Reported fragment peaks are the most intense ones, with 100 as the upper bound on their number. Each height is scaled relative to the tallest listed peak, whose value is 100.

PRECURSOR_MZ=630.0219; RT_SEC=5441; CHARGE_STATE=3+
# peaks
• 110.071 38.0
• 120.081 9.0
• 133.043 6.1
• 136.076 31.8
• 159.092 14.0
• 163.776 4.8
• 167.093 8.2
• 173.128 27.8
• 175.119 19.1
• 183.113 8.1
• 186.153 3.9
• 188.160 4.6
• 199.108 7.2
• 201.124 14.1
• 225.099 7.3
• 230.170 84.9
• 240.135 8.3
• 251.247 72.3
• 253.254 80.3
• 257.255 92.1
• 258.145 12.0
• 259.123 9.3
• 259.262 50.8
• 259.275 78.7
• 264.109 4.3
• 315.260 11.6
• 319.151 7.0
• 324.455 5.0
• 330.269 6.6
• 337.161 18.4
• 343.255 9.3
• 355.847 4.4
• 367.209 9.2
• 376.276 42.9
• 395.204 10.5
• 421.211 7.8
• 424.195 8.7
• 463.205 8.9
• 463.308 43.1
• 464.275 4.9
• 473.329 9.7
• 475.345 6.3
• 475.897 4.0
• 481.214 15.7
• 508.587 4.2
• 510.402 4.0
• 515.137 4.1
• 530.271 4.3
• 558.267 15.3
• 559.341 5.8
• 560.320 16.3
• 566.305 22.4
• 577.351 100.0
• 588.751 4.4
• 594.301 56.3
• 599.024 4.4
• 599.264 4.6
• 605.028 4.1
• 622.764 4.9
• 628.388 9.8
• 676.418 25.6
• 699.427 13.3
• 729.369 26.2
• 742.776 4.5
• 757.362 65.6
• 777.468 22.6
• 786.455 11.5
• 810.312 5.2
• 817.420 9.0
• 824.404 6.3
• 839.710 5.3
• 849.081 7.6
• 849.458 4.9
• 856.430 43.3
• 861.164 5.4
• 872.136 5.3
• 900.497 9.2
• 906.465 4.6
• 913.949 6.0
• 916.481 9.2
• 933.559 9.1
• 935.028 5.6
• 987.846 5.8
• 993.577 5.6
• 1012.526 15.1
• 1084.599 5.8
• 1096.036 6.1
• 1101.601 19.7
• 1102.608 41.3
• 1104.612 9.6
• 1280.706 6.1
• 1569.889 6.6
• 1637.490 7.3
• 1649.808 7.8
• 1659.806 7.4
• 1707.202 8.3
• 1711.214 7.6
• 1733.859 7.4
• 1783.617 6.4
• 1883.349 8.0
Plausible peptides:
1. AQHSGLYVVGVTVNSK(tmt) - 0.99
PTMs: a TMT 6/10/11-plex tag on K16
Precursor mass error: +1.1 ppm
Bonds covered: 13 of 15
Observed mass: 1887.044 Da
Order not fixed by the main ion series: A1-H3
Annotation:
110.07: imm(H)
136.08: imm(Y)
230.17: intact tag
240.14: internal-SGL-18
258.15: internal-SGL
319.15: b3-18
337.16: b3
376.28: y1
395.20: internal-HSGL
421.21: internal-SGLY
424.20: b4
463.21: b5-18
463.31: y2
481.21: b5
559.34: y3-18
560.32: y3-17
566.31: a6
577.35: y3
594.30: b6
676.42: y4
729.37: a7
757.36: b7
777.47: y5
856.43: b8
900.50: y15-17^2
933.56: y7
1012.53: b10

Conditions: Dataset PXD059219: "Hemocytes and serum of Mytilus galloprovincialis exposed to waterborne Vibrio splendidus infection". Sample species: Mytilus galloprovincialis. The sample: run type: fraction series; material: hemocytes; tmt mix: 5 control and 5 Vibrio splendidus infected pools; fraction: high pH fraction 4. Proteolytic enzyme: trypsin. Acquisition instrument: LTQ Orbitrap Elite.